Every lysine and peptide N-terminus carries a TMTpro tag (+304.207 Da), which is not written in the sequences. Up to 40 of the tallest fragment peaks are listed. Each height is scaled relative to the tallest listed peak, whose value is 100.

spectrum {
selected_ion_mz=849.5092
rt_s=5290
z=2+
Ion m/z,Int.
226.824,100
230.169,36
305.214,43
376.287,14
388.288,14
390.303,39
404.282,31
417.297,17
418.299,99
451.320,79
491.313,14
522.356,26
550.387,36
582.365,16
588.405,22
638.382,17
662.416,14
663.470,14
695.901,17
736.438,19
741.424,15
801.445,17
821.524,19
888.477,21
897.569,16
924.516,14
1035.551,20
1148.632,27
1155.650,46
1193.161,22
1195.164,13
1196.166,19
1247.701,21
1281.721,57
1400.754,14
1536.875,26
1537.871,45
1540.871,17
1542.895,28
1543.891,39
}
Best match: VSFYSFIVK
Chance of being right: 0.99
PTMs: only the fixed ones
Calculated monoisotopic mass: 1697.0049 Da
Mass error: -0.6 ppm
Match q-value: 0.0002
From protein: ABC-type lipoprotein transporter, permease protein (lolC2, Q6MIJ1)
Order not fixed by the main ion series: none
Identified fragments: 305.214 [intact tag], 376.287 [a1], 404.282 [b1], 451.320 [y1], 491.313 [b2], 550.387 [y2], 638.382 [b3], 663.470 [y3], 801.445 [b4], 888.477 [b5], 897.569 [y5], 1035.551 [b6], 1148.632 [b7], 1247.701 [b8]

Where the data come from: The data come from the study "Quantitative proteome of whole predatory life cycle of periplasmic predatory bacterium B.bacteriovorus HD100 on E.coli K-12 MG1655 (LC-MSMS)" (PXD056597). Sample: Bdellovibrio bacteriovorus HD100. Recorded for this sample: strain: HD100 and K-12 MG1655; material: cell pellet; genotype: wild type; medium: Ca/HEPES buffer. The enzyme used for digestion was trypsin. Measurements were performed with Orbitrap Fusion Lumos as the instrument.